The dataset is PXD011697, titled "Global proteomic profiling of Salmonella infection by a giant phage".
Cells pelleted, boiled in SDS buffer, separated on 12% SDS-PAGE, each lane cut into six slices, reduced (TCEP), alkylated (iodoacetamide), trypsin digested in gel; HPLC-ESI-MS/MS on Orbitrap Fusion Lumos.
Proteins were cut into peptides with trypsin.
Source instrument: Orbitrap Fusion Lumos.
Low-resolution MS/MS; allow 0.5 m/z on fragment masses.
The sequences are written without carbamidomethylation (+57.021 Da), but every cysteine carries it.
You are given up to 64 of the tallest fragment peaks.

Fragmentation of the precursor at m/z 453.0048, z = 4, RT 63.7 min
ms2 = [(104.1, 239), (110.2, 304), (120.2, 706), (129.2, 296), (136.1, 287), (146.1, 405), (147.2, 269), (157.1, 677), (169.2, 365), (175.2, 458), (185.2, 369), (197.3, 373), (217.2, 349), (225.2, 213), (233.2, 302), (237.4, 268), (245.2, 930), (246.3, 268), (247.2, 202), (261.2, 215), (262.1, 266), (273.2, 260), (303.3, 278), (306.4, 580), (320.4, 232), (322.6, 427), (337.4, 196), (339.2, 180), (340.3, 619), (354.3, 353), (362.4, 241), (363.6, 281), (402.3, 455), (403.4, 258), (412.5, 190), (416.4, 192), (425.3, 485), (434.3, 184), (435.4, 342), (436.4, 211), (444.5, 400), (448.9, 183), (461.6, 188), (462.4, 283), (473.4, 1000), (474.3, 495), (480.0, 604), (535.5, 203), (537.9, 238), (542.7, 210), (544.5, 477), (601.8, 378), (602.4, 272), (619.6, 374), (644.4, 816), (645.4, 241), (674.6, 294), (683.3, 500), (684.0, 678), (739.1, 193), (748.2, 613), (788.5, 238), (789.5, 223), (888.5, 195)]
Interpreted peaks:
y1 175.2
y2 303.3
y3 402.3
y4 473.4
y4(2+) 237.4
y6(2+) 337.4
y7 788.5
y8(2+) 444.5
y10(2+) 542.7
b2 273.2
b5(2+) 320.4
b7(2+) 412.5
y1-H2O 157.1
a2 245.2
p-H2O(4+) 448.9
imm(H) 110.2
imm(F) 120.2
Match: (+26)-VFQTHSPVVDSIAVKR
Chance of being right: 80%
Could also be: n/a
Precursor neutral mass: 1807.990 Da